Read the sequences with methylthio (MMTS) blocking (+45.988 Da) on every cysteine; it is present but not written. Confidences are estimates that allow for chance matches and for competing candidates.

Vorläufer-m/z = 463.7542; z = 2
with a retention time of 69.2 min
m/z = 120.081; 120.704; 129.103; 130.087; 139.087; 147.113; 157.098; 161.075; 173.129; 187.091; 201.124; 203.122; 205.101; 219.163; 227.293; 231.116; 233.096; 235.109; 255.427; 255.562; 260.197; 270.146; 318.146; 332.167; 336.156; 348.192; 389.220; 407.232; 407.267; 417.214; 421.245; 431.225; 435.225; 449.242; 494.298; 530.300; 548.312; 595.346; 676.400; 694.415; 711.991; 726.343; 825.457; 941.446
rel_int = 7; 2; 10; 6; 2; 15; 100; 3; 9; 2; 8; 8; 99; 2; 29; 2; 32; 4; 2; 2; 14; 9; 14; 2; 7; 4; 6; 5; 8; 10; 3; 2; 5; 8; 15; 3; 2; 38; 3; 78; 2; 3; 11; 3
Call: TMVTSFLK - very high, 99%
Modifications: none | Mass error: -0.5 ppm | Share of listed intensity explained: 68% | Bond coverage: 7 of 7 | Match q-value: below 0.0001 | Precursor neutral mass: 925.494 Da | Order not fixed by the main ion series: none
Peak labels: 120.08 imm F, 129.10 y1-H2O+, 130.09 y1-NH3+, 147.11 y1+, 173.13 int. VT-CO, 201.12 int. VT, 203.12 int. MV-CO, 205.10 a2+, 231.12 int. MV, 233.10 b2+, 235.11 int. SF, 260.20 y2+, 318.15 int. TSF-H2O, 332.17 b3+, 336.16 int. TSF, 348.19 int. SFL, 407.27 y3+, 435.23 int. VTSF, 449.24 int. TSFL, 494.30 y4+, 595.35 y5+, 676.40 y6-H2O+, 694.42 y6+, 825.46 y7+

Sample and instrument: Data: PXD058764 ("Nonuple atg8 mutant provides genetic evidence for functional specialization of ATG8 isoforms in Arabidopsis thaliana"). The sample is from Arabidopsis thaliana. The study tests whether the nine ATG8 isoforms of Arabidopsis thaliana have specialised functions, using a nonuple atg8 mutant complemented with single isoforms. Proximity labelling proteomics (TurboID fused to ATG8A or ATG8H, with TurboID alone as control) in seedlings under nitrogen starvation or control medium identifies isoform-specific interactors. Seedlings in ½ MS or nitrogen-free ½ MS overnight, 50 µM biotin 1 h; streptavidin pull-down, on-bead trypsin digestion; nanoLC C18 120 min gradient, Orbitrap Exploris 480 DDA with FAIMS (CV −45/−60/−75 V). Experimental condition: strain: Col-0; material: seedlings, 7-day-old; extract: streptavidin pull-down of biotinylated proteins, on-bead trypsin digest. Digested with trypsin. Spectra were acquired by HCD fragmentation; the instrument was Orbitrap Exploris 480.